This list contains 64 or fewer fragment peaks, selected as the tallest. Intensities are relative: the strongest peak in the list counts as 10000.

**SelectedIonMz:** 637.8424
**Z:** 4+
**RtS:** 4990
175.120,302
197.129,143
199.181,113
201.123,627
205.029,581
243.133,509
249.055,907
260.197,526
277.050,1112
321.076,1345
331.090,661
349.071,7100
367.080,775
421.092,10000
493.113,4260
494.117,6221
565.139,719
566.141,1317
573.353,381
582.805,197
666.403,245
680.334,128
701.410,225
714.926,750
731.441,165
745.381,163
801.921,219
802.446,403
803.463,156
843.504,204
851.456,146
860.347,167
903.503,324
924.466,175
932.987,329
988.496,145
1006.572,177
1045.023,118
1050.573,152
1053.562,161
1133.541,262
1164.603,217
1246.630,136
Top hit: TVLELQYVLDKLGDDDVRTDLK (high)
Theoretical neutral mass: 2547.3432 Da
Intensity explained: 7%
Backbone bonds with an ion: 10 of 21
Organism: Mus musculus
Precursor neutral mass: 2547.340 Da
Residues whose order the peaks leave open: T1-V2, L3-E4, L5-Q6, D10-K11, G13-D16, V17-D20, L21-K22
Fragment annotation:
  260.197 y2 +LK
  731.441 y6
  1133.541 y10
  1246.630 y11 +L
  745.381 y13(2+) +DK
  801.921 y14(2+) +L
  851.456 y15(2+) +V
  932.987 y16(2+) +Y
  1053.562 y18(2+) +LQ
  201.123 b2 +TV
  924.466 y16-NH3(2+)
  988.496 y17-NH3(2+)

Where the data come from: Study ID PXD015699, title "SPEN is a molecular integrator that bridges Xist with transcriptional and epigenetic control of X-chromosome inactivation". Sample from Mus musculus. The study asks how the Xist-binding protein SPEN mediates gene silencing during X-chromosome loss of activity in mouse embryos and embryonic stem cells. Proteomics after GFP-trap pull-down from nuclear extracts was used to identify protein partners of SPEN's SPOC domain. Conditions of this sample: material: nuclear extract; extract: GFP-trap immunoprecipitate. The sample was digested using trypsin. These are HCD spectra acquired on Q Exactive HF-X.